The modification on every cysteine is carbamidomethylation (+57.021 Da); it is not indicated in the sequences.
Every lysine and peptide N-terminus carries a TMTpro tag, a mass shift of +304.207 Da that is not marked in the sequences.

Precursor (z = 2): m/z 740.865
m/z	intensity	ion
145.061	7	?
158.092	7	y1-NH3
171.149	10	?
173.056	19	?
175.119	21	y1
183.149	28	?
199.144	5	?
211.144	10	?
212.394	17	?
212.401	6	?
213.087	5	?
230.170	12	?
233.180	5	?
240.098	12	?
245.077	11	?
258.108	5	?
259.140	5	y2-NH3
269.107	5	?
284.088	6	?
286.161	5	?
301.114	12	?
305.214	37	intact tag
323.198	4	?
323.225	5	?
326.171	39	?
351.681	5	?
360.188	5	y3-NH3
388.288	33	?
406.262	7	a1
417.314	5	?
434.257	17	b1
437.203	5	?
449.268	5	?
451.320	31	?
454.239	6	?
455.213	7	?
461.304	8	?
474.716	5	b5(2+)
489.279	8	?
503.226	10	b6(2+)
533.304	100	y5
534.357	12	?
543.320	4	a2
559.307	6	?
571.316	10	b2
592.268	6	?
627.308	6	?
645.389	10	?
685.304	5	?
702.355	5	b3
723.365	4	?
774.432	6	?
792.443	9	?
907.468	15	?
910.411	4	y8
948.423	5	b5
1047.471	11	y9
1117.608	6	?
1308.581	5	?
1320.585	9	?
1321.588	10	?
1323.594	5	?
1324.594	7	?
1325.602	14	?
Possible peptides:
1) EHMMDGVTTR - 99%
Modified residues: only the fixed ones | Elemental formula: C54[13C]7H102N16[15N]2O20S2 | Monoisotopic mass: 1479.7135 Da | Cleavages seen: 6 of 9 | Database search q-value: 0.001 | Protein match: Protein kinase C alpha type (Prkca, P05696) | Neutral mass: 1479.715 Da

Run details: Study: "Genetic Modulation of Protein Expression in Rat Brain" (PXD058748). In terms of species, the sample is from Rattus norvegicus. Brain proteomes of two parental rat strains and 29 HXB/BXH recombinant inbred strains were profiled by TMT-based proteomics to map genetic regulation of protein expression. Runs are fractions of pooled TMT-labelled samples, so individual strains are mixed within each run. Conditions of this sample: material: whole brain. enzyme=trypsin. The peptide ions were fragmented by HCD; the mass spectrometer was Orbitrap Fusion.